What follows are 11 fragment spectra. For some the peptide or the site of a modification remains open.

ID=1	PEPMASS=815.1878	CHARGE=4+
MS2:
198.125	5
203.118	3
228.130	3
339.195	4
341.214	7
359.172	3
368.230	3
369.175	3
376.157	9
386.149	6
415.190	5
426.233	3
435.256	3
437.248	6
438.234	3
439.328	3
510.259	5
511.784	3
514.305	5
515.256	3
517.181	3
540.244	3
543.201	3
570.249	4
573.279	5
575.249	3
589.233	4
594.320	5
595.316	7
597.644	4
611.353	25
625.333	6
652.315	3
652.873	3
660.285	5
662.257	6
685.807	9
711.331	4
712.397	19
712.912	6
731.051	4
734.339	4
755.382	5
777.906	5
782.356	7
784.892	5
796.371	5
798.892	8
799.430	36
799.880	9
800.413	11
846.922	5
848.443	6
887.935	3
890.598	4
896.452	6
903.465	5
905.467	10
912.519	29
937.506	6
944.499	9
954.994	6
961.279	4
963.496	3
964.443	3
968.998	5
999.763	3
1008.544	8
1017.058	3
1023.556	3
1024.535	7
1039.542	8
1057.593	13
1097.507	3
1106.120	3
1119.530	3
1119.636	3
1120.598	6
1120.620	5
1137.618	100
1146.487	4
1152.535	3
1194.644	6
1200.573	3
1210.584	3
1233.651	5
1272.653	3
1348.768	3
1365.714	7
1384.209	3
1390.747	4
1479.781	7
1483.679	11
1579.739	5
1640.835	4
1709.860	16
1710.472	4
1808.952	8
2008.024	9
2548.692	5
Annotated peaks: 514.31 [y4+]; 611.35 [y5+]; 712.40 [y6+]; 799.43 [y7+]; 912.52 [y8+]; 1137.62 [y10+]; 589.23 [b6+]; 660.29 [b7+]; 685.81 [b14++]; 1483.68 [b15+]; 798.89 [b16++]; 1709.86 [b17+]; 1808.95 [b18+]; 969.00 [b19++]; 2008.02 [b20+]; 594.32 [y5-NH3+]; 1023.56 [y9-NH3+]; 511.78 [y9-H2O++]; 1119.64 [y10-H2O+]; 1120.60 [y10-NH3+]; 652.87 [y12-NH3++]; 386.15 [b4-H2O+]; 1579.74 [b16-NH3+]; 846.92 [b17-NH3++]; 896.45 [b18-NH3++]; 426.23 [int. PQIS]; 437.25 [int. SHVL]; 439.33 [int. VLLL]
Leading candidate: C[+57.0215]AATNAAGTTQSHVLLLVQALPQISTPPEIR
Confidence: 99%

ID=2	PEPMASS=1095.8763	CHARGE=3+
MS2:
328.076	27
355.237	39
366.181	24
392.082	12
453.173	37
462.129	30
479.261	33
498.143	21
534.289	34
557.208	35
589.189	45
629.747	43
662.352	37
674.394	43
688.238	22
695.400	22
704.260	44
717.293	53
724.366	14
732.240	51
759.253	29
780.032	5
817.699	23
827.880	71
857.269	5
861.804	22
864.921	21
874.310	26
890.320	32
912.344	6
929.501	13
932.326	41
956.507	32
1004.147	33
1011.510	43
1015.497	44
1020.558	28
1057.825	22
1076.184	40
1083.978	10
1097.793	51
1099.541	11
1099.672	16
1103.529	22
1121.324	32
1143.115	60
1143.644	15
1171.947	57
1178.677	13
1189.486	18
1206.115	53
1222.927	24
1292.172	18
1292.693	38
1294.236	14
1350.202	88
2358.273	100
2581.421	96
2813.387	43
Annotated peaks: 479.26 [y4+]; 929.50 [y16++]; 1143.12 [y20++]; 704.26 [b6+]; 956.51 [y17-NH3++]; 912.34 [b8-H2O+]
Leading candidate: ELAC[+57.0215]DDPEAEQVALLAVDYLNNHLLQGFK
Confidence: 60%

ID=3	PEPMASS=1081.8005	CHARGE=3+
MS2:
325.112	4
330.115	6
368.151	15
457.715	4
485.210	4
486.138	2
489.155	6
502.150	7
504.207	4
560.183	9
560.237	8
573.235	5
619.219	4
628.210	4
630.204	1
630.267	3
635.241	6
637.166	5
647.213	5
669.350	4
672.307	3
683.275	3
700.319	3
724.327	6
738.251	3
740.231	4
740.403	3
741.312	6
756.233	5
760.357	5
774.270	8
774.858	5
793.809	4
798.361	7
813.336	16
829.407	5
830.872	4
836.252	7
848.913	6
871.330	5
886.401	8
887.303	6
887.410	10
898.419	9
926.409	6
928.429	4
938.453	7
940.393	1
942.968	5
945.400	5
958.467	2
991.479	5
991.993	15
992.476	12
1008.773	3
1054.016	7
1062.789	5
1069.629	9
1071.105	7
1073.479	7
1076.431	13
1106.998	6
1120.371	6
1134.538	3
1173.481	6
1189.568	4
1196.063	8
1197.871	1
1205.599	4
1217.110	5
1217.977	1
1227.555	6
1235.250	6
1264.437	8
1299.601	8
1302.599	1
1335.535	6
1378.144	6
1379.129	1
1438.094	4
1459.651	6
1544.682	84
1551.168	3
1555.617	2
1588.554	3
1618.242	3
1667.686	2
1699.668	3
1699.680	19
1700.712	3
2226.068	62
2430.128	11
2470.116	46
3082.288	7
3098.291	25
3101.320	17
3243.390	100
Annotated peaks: 700.32 [y5+]; 898.42 [y7+]; 724.33 [y12++]; 1544.68 [y13+]; 829.41 [y14++]; 886.40 [y15++]; 942.97 [y16++]; 991.48 [y17++]; 1107.00 [y19++]; 2470.12 [y21+]; 1299.60 [y22++]; 1062.79 [y27+++]; 774.27 [b7+]; 871.33 [b8+]; 1699.68 [b15+]; 672.31 [y11-NH3++]; 3082.29 [y26-NH3+]; 628.21 [b6-H2O+]; 489.16 [int. PC[+57.0215]AC[+57.0215]]
Leading candidate: GSPEDC[+57.0215]QPC[+57.0215]AC[+57.0215]PLNIPSNNFSPTC[+57.0215]HLDR
Confidence: 90%

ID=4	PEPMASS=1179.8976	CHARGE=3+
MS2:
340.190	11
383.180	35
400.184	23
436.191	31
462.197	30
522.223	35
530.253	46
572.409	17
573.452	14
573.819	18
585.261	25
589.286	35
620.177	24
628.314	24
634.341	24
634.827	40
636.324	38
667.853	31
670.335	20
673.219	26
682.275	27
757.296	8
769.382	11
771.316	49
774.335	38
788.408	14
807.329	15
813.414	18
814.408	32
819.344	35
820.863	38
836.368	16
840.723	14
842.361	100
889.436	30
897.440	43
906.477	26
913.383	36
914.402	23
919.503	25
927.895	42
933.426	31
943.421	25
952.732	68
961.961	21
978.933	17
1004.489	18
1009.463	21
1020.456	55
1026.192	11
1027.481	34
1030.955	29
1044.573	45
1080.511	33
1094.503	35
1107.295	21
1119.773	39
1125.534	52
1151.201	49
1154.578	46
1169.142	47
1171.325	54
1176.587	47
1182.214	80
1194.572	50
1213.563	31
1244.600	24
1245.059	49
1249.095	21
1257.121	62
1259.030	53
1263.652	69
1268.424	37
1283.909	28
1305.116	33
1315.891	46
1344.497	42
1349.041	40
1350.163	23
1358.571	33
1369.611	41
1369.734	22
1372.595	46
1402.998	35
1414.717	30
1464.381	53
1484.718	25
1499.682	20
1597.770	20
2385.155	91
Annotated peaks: 906.48 [y8+]; 400.18 [b4+]; 585.26 [b6+]; 771.32 [b8+]; 842.36 [b9+]; 913.38 [b10+]; 1369.61 [b14+]; 1597.77 [b16+]; 889.44 [y8-NH3+]; 961.96 [y17-H2O++]; 682.28 [b7-H2O+]; 1009.46 [b11-NH3+]
Leading candidate: EQAAQGDAAALQSQLDQC[+57.0215]ATFANEIETIESSLK
Confidence: 90%

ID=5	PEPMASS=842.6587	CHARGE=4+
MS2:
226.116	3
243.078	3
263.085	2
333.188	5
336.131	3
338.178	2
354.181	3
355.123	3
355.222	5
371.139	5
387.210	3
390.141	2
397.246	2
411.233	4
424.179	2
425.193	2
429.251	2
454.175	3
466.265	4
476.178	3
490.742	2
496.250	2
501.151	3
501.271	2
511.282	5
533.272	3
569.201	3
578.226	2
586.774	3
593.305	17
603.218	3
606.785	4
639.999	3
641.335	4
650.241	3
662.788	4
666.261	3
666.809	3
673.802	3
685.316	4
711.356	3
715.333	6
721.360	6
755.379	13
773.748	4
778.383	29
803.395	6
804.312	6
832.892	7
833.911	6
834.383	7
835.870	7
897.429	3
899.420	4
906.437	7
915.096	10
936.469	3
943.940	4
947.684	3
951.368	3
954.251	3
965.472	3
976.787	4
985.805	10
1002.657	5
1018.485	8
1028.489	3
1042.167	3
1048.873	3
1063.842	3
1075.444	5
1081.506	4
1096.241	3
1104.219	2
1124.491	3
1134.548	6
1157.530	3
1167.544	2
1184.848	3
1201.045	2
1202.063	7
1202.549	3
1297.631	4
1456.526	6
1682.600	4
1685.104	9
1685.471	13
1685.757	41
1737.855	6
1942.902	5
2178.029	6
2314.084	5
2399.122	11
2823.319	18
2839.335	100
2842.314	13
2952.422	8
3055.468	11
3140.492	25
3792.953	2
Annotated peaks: 641.34 [y6+]; 755.38 [y8+]; 1942.90 [y20+]; 2314.08 [y23+]; 1157.53 [y23++]; 1201.05 [y24++]; 2839.34 [y28+]; 1018.49 [y30+++]; 3140.49 [y31+]; 2952.42 [b30+]; 906.44 [y18-NH3++]; 511.28 [b6-H2O+]
Leading candidate: AGVSTLPNNISHAYGGSHPLAESQHSGGPQSGPR
Confidence: 90%

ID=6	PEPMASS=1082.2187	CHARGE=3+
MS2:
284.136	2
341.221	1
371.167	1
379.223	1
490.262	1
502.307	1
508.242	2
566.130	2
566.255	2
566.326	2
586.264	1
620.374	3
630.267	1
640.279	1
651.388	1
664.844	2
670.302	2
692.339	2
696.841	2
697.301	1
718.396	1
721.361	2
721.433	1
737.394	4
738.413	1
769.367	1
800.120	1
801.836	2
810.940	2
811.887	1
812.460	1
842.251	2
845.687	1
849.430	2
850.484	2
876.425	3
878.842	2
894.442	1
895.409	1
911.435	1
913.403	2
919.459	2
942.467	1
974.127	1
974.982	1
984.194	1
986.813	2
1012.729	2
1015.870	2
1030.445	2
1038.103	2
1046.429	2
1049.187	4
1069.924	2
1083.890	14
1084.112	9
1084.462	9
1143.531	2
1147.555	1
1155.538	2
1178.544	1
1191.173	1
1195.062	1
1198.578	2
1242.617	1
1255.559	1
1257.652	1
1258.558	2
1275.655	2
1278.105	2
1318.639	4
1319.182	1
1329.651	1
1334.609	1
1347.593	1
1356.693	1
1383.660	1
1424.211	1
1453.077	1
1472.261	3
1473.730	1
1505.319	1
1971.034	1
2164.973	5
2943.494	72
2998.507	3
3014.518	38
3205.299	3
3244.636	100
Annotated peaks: 1147.56 [y20++]; 1318.64 [y23++]; 2943.49 [y26+]; 1472.26 [y26++]; 3014.52 [y27+]; 1049.19 [y28+++]; 737.39 [b7+]; 850.48 [b8+]; 3244.64 [p+]
Leading candidate: VMAPPLQITPQTATVAFDNVHFEYIEGQK
Confidence: 60%

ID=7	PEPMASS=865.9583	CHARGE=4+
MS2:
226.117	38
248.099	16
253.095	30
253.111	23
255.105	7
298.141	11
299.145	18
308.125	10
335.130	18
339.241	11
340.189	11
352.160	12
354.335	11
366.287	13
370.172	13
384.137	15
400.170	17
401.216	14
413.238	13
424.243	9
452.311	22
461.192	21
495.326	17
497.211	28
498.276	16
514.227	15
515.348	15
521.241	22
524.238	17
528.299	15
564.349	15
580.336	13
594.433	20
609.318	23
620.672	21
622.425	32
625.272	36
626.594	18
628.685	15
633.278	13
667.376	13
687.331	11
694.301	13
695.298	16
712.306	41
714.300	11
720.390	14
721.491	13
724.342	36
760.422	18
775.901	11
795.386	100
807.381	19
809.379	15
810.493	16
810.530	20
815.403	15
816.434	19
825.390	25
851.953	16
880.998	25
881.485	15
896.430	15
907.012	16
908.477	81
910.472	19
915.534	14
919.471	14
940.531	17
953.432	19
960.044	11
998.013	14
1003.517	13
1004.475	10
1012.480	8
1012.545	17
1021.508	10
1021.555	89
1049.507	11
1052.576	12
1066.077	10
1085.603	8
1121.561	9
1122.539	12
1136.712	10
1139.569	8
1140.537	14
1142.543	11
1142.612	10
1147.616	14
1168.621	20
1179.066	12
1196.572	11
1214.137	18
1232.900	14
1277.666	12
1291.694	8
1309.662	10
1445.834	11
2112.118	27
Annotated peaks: 609.32 [y5+]; 724.34 [y6+]; 795.39 [y7+]; 908.48 [y8+]; 1021.56 [y9+]; 1168.62 [y10+]; 1012.55 [y18++]; 253.10 [b2+]; 384.14 [b3+]; 497.21 [b4+]; 625.27 [b5+]; 712.31 [b6+]; 825.39 [b7+]; 953.43 [b8+]; 1139.57 [b10+]; 1196.57 [b11+]; 1309.66 [b12+]; 881.00 [b16++]; 1003.52 [y18-H2O++]; 694.30 [b6-H2O+]; 807.38 [b7-H2O+]; 1121.56 [b10-H2O+]; 1122.54 [b10-NH3+]; 2112.12 [b20-H2O+]; 308.13 [int. GSY]; 339.24 [int. LKP]; 370.17 [int. PQGS]; 413.24 [int. LIAD]
Leading candidate: DHMIQSLQSVGLKPLIPQGSYFLIADISDFK
Confidence: 99%

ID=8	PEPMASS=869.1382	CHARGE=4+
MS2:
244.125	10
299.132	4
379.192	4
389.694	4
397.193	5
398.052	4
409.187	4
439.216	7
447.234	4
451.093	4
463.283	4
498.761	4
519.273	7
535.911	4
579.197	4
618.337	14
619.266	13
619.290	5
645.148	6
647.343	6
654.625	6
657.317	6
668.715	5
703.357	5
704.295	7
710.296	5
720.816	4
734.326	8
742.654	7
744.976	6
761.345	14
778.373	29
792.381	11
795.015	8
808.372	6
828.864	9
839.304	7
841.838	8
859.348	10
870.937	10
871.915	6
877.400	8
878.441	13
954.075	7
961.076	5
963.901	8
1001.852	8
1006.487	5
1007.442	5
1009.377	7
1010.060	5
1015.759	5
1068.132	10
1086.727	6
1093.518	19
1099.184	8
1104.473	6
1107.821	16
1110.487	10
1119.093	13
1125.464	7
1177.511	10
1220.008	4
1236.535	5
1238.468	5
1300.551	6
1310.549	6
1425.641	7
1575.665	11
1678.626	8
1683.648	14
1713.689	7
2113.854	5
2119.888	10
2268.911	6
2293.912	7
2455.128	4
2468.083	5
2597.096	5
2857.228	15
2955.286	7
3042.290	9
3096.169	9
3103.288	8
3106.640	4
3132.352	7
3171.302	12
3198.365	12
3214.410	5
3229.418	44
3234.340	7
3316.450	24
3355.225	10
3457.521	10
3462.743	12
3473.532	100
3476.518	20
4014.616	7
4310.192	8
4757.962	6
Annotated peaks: 519.27 [y4+]; 618.34 [y5+]; 778.37 [y6+]; 389.69 [y6++]; 1006.49 [y8+]; 1093.52 [y9+]; 244.13 [b3+]; 2468.08 [b22+]; 2597.10 [b23+]; 2955.29 [b26+]; 3198.37 [b28+]; 761.35 [y6-NH3+]; 1125.46 [b20-H2O++]; 3473.53 [p+]
Leading candidate: GVSPNYPRPC[+57.0215]QPC[+57.0215]HC[+57.0215]DPTGSLSEVC[+57.0215]VKDEK
Confidence: 90%

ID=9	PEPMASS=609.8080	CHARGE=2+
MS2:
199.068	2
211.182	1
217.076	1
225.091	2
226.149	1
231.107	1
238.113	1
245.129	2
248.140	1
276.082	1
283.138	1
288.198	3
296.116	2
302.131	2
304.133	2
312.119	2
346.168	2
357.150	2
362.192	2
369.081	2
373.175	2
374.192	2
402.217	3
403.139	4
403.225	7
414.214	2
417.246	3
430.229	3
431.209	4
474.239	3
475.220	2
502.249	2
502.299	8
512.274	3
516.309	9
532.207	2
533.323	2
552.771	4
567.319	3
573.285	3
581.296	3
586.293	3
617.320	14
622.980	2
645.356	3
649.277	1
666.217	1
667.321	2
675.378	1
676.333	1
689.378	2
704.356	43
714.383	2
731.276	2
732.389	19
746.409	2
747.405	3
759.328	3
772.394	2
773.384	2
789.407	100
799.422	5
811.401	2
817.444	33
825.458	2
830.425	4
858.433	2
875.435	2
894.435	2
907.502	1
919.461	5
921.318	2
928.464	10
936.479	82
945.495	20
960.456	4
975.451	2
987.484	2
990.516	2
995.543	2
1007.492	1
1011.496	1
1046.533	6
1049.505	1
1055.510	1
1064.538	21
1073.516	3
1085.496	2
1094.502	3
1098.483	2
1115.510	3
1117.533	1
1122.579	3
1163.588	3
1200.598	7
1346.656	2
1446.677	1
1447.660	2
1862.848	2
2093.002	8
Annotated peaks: 288.20 [y2+]; 417.25 [y3+]; 516.31 [y4+]; 645.36 [y5+]; 732.39 [y6+]; 789.41 [y7+]; 936.48 [y8+]; 1064.54 [y9+]; 581.30 [y10++]; 283.14 [b3+]; 714.38 [y6-H2O+]; 772.39 [y7-NH3+]; 919.46 [y8-NH3+]; 1046.53 [y9-H2O+]
Leading candidate: GPQFGSEVELR
Confidence: 99%

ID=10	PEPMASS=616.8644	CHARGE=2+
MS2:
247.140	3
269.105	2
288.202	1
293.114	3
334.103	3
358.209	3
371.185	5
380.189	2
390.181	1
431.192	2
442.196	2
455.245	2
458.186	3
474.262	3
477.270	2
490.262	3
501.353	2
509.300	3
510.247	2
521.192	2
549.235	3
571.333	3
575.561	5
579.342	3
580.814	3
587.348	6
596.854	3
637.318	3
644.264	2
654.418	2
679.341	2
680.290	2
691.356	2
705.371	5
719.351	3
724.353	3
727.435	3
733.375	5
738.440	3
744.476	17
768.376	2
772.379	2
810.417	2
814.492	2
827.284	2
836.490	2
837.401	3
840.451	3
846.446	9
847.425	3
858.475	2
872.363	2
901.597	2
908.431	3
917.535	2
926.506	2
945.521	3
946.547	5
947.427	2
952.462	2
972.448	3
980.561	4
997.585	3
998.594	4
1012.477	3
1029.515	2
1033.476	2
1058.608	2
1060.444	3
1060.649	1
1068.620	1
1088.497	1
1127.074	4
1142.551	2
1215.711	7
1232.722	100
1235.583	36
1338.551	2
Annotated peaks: 288.20 [y2+]; 744.48 [y6+]; 733.38 [b6+]; 846.45 [b7+]; 945.52 [b8+]; 1058.61 [b9+]; 727.44 [y6-NH3+]; 997.59 [y8-NH3+]; 1068.62 [y9-NH3+]; 917.54 [a8+]; 1232.72 [p+]; 998.59 [y8-NH3+ M+1]
Leading candidate: FANRPFLVLR
Confidence: 90%

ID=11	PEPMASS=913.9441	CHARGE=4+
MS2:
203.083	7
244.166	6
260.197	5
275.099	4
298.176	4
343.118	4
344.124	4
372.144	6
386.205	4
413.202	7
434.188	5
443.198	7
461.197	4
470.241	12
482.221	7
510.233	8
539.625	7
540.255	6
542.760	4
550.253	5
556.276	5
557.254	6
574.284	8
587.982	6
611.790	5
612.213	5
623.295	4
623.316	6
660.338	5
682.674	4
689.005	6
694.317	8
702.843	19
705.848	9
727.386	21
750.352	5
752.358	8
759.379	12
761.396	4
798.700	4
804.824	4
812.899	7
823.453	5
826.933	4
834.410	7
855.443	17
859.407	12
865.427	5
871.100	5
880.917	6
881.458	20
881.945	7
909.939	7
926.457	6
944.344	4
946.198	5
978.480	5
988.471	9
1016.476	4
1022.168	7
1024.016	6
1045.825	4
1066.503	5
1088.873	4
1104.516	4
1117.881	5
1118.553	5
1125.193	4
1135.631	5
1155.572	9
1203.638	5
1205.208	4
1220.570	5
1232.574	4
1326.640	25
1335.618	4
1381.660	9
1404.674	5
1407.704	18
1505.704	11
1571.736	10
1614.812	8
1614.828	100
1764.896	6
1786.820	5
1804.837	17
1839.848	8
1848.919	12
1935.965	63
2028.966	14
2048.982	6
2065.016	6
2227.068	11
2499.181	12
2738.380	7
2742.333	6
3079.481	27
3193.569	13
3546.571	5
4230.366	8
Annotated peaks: 470.24 [y4+]; 727.39 [y7+]; 855.44 [y8+]; 1404.67 [y13+]; 702.84 [y13++]; 759.38 [y14++]; 1614.83 [y15+]; 881.46 [y16++]; 1848.92 [y17+]; 1935.97 [y18+]; 2227.07 [y20+]; 3079.48 [y28+]; 1155.57 [y32+++]; 461.20 [b5+]; 574.28 [b6+]; 859.41 [b16++]; 1804.84 [b17+]; 1024.02 [y19-NH3++]; 1220.57 [y22-NH3++]; 556.28 [b6-H2O+]; 557.25 [b6-NH3+]; 1571.74 [b15-H2O+]; 1786.82 [b17-H2O+]; 298.18 [int. LPS]; 386.21 [int. NSAL]; 413.20 [int. PLSD]; 510.23 [int. PSHST]; 623.32 [int. PSHSTL]
Leading candidate: TSNSALPSHSTLETYQSSFPLSDSFLQASVHSAR
Confidence: 90%

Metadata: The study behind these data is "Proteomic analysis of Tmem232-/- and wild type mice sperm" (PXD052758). Species sampled: Mus musculus. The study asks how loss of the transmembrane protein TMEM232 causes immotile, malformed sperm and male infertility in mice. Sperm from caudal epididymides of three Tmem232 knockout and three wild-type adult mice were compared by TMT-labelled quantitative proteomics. Proteins were subjected to digestion with trypsin. Run on timsTOF Pro. Fragment peaks have been charge-reduced to 1+ wherever their charge could be determined.